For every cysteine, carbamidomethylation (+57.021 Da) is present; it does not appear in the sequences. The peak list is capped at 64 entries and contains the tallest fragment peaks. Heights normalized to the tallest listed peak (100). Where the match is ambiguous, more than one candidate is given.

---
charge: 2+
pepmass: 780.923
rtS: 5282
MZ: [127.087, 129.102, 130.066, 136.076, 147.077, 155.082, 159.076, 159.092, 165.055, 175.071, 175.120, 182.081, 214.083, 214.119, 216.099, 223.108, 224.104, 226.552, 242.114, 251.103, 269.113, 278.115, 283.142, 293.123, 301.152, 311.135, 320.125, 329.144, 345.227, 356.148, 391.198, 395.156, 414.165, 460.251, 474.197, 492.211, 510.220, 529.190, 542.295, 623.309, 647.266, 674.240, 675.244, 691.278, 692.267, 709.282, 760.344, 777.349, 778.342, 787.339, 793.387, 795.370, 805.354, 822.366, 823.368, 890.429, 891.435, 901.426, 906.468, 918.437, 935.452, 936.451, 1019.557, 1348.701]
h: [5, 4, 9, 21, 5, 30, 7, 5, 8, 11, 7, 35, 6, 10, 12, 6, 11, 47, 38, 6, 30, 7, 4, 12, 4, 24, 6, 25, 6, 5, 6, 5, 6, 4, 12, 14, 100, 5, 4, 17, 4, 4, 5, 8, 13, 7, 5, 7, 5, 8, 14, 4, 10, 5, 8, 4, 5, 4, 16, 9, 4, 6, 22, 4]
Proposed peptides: {"VNTNILIAFDDAVR": "90%"}
Molecular formula: C69H113N19O22; Explained intensity: 11%; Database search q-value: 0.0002
Marked peaks: 175.120 = y1, 345.227 = y3, 460.251 = y4, 793.387 = y7, 906.468 = y8, 1019.557 = y9, 214.119 = b2, 542.295 = b5

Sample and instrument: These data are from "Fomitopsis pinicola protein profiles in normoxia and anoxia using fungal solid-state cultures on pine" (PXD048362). Sample organism: Fomitopsis pinicola. The enzyme used for digestion was trypsin. Instrument = Orbitrap Exploris 480.